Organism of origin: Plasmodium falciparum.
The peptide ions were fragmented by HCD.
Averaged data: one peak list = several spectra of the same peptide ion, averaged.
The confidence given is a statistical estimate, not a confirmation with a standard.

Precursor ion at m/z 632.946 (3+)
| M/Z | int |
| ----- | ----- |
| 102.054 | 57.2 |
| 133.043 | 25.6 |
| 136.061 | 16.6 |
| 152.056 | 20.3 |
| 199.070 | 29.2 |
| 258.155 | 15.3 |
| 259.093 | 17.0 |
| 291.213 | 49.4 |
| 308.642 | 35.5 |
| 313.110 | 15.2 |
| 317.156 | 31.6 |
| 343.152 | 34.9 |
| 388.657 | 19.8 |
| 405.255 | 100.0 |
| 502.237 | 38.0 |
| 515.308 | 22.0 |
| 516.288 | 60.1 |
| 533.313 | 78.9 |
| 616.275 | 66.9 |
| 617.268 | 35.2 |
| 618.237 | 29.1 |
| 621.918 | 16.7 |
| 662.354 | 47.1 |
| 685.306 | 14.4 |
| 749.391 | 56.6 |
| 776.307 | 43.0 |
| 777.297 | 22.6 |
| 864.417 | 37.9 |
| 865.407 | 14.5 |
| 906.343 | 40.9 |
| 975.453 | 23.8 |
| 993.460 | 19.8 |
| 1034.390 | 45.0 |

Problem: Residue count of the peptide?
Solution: Number of residues: 13.

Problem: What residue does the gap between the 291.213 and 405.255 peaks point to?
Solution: The two peaks differ by 114.042; this matches asparagine (N), residue mass 114.043.

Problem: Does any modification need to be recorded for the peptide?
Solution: The answer is yes: an iTRAQ 4-plex tag on the N-terminus, carbamidomethylation on C5 and an iTRAQ 4-plex tag on K13.

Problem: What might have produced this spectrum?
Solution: (itraq4)-ENNNC(cam)EENSEQNK(itraq4)
Confidence: secure, 99%
Not ruled out: none

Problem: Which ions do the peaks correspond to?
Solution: y2 (405.255), y3 (533.313), b4 (616.275), y3-NH3 (516.288), Imm-E (102.054), y5 (749.391), y1 (291.213), y4 (662.354), b7 (1034.390), b5 (776.307), b3 (502.237), b4 13C (617.268), Imm-C(cam) (133.043), y3-H2O (515.308), internal-EE (259.093)

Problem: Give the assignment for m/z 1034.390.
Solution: m/z 1034.390 is b7: the first 7 residues (ENNNCEE), charge 1+.

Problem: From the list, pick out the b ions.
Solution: b3, b4, b5 and b7.

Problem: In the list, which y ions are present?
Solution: y1, y2, y3, y4 and y5.